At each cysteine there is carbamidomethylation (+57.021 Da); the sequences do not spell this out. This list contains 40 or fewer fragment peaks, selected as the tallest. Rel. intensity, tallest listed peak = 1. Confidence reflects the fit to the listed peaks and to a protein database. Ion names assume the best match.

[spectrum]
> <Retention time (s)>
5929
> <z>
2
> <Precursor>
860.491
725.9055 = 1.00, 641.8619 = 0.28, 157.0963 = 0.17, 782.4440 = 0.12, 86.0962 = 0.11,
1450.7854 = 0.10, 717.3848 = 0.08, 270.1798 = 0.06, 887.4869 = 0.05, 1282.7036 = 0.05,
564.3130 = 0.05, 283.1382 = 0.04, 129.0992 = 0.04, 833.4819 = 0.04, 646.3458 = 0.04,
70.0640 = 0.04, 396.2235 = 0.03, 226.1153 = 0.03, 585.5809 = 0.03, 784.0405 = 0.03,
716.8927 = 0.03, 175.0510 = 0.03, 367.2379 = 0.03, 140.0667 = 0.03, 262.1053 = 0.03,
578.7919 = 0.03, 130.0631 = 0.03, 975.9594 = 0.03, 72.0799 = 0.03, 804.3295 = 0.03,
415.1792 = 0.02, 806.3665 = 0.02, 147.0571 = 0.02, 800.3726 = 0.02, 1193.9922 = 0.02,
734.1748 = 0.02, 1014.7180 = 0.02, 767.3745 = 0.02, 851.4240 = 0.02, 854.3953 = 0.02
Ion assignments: 70.0640 [immonium P], 72.0799 [immonium V], 86.0962 [immonium L/I], 129.0992 [a1+], 157.0963 [b1+], 226.1153 [internal-PQ], 270.1798 [b2+], 283.1382 [internal-PQG], 367.2379 [b3+], 396.2235 [internal-PQGL], 564.3130 [internal-PAPQGL], 641.8619 [y13++], 646.3458 [y6+], 716.8927 [y15-H2O++], 717.3848 [y7+], 725.9055 [y15++], 782.4440 [y16++], 833.4819 [b8+], 887.4869 [y9+], 1282.7036 [y13+], 1450.7854 [y15+]
Proposed peptide: (carb)-IIPAPQGLGLAAAETVR [40%]
Neutral mass: 1718.967 Da

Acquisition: The biological source of the sample is Haloferax mediterranei ATCC 33500. Experimental condition: strain: R-4 (ATCC 33500); material: membrane fraction (detergent micelles); genotype: wild type; treatment: anaerobic with 50 mM nitrate (denitrifying); time: 6 days anaerobic incubation; medium: 20% salt water with 0.5% yeast extract; extract: Triton X-100 solubilised membrane proteins; method: reversed-phase peptide LC, positive ESI QTOF, Auto MS/MS. Digestion protease: trypsin. The spectra were recorded with CID fragmentation.